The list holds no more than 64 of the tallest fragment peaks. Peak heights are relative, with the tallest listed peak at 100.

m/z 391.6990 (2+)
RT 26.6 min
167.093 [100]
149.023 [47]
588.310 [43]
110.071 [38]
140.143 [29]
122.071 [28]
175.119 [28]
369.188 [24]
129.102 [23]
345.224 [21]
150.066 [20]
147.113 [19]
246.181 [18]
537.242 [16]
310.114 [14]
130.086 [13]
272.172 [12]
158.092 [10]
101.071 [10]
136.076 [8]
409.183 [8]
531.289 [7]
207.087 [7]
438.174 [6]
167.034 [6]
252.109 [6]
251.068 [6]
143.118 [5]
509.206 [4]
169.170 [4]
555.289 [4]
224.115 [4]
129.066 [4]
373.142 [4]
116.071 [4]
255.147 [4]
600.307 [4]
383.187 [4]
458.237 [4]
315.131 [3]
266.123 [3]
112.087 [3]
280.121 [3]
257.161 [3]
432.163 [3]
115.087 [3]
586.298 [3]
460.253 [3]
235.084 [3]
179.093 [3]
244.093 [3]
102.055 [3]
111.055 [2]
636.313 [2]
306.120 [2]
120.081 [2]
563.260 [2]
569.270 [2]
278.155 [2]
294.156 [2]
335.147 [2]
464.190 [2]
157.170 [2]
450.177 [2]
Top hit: (cam)-HGADAVR, 55%; H(cam)GADAVR, 35%
These differ only in where the modification sits.
Source protein: Dermokine (DMKN, Q6E0U4)
Species: Homo sapiens
Measured neutral mass: 781.383 Da
Fragment ions (best match): 101.071 -> internal GA-CO; 110.071 -> immonium H; 112.087 -> immonium R-NH3; 129.066 -> internal GA; 158.092 -> y1-NH3; 167.093 -> a1; 175.119 -> y1; 224.115 -> a2; 244.093 -> internal GAD; 252.109 -> b2; 257.161 -> y2-NH3; 315.131 -> internal GADA; 345.224 -> y3; 383.187 -> prec-NH3++; 438.174 -> b4; 460.253 -> y4; 509.206 -> b5; 531.289 -> y5; 588.310 -> y6

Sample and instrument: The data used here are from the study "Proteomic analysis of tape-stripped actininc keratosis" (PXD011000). Sample origin: Homo sapiens. Recorded for this sample: material: skin stratum corneum (tape strip); clinical group: actinic keratosis lesion. The sample was digested using trypsin. Measured on Q Exactive (HCD).